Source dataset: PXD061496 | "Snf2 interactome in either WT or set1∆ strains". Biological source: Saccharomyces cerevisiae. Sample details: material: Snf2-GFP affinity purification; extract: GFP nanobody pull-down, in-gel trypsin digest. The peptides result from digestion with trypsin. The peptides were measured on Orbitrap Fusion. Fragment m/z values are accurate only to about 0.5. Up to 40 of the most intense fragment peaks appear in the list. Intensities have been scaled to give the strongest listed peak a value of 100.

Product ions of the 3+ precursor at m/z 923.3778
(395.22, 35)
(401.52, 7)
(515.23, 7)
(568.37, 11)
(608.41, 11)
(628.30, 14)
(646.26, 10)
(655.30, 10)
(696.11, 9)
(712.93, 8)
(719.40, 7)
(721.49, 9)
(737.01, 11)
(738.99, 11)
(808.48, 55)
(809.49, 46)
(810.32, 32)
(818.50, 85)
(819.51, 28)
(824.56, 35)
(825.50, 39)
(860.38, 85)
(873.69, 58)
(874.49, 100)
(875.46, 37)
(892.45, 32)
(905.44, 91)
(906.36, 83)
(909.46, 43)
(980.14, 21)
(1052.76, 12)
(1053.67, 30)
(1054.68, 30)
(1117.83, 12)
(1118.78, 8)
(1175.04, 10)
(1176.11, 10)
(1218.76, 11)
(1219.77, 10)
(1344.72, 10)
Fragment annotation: {"y6++": 401.52, "y11+": 1344.72, "y14++": 824.56, "y17++": 980.14, "y18++": 1053.67, "y19++": 1117.83, "y20++": 1175.04, "y21++": 1218.76, "b9+": 909.46, "b13++": 655.30, "b14++": 712.93, "y12-H2O++": 721.49, "b9-NH3+": 892.45, "b7-NH3+ or b13-H2O++": 646.26}
Best match: SSSASNEFVPN[Deamidated]TSDNNNNSNNHNM[Oxidation]R (outside chance, 30%); alternatively SSSASNEFVPNTSDN[Deamidated]NNNSNNHNM[Oxidation]R (outside chance, 10%); alternatively SSSASNEFVPNTSDNN[Deamidated]NNSNNHNM[Oxidation]R (outside chance, 10%); alternatively SSSASNEFVPNTSDNNNNSNNHN[Deamidated]M[Oxidation]R (outside chance, 5%)
Localization is not certain.
Precursor neutral mass: 2767.112 Da